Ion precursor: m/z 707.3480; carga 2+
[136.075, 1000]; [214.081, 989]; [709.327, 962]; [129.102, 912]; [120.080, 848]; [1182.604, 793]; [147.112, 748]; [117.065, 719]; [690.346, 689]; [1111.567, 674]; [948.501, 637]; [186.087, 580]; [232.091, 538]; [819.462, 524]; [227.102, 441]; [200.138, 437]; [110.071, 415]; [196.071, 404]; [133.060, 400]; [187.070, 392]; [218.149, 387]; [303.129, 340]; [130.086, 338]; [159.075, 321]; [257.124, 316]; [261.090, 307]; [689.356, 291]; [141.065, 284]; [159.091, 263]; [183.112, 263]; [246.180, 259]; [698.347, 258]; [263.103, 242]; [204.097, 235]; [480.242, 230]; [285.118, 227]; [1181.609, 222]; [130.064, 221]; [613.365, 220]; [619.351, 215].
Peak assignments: 117.065 [a1]; 129.102 [y1-H2O]; 130.086 [y1-NH3]; 136.075 [imm(Y)]; 141.065 [internal SA-H2O]; 147.112 [y1]; 159.075 [internal SA]; 204.097 [a2]; 214.081 [b2-H2O]; 232.091 [b2]; 246.180 [y2]; 261.090 [internal ME]; 285.118 [b3-H2O]; 303.129 [b3]; 619.351 [y5]; 698.347 [precursor-H2O++]; 819.462 [y7]; 948.501 [y8]; 1111.567 [y9]; 1182.604 [y10]
First choice: (+57.02)-SSAYESLMEIVK
Estimated probability: 0.55
Close rivals: nothing close

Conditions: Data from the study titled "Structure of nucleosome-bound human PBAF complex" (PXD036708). Material from Homo sapiens was analysed. Recorded for this sample: strain: Expi293F; material: purified recombinant PBAF complex bound to acetylated nucleosome; treatment: DSS cross-linking with ADP-BeF3. Digestion of the proteins employed trypsin. Fragmentation by HCD; spectra measured on Q Exactive.